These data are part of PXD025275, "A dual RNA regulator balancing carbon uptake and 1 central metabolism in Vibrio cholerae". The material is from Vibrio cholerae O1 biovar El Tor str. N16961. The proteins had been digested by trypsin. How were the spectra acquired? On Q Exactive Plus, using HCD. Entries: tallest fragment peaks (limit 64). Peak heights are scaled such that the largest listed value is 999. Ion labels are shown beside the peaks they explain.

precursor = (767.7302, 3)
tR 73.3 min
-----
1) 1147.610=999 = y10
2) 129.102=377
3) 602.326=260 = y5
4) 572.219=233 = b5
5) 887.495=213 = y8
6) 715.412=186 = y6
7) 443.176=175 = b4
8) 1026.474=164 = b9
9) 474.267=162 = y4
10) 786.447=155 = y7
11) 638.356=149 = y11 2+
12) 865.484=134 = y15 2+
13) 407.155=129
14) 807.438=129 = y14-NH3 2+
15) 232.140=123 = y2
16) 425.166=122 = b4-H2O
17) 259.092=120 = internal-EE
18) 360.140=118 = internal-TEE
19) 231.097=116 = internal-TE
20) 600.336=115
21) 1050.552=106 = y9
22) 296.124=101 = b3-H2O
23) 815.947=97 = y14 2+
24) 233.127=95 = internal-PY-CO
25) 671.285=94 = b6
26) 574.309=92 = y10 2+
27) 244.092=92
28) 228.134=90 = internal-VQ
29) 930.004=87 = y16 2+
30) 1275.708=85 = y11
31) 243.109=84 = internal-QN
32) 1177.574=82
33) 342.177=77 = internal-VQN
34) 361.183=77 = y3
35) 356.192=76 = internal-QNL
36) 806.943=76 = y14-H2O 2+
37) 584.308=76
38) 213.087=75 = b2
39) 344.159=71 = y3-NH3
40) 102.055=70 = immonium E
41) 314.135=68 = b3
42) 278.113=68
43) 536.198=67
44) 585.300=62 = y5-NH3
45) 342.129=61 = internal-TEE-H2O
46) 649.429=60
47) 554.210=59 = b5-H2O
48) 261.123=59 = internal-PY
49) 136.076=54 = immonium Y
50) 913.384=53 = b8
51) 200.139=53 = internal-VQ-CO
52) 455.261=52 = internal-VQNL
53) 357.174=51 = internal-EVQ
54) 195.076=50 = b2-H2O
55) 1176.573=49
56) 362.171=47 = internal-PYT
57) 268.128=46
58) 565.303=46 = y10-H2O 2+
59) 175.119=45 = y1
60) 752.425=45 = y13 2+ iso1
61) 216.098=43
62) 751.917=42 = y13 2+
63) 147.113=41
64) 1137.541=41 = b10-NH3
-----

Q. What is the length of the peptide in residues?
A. The peptide has 20 residues.

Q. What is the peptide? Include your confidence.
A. {"[-17.0265]-QTTEEVQNLKPYTALQLEGR": 0.99}

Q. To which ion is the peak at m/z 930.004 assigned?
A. m/z 930.004 is identified as y16 2+, representing the last 16 residues (EVQNLKPYTALQLEGR), charge 2+.

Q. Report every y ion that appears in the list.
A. y1, y2, y3, y4, y5, y6, y7, y8, y9, y10, y11, y13, y14, y15 and y16.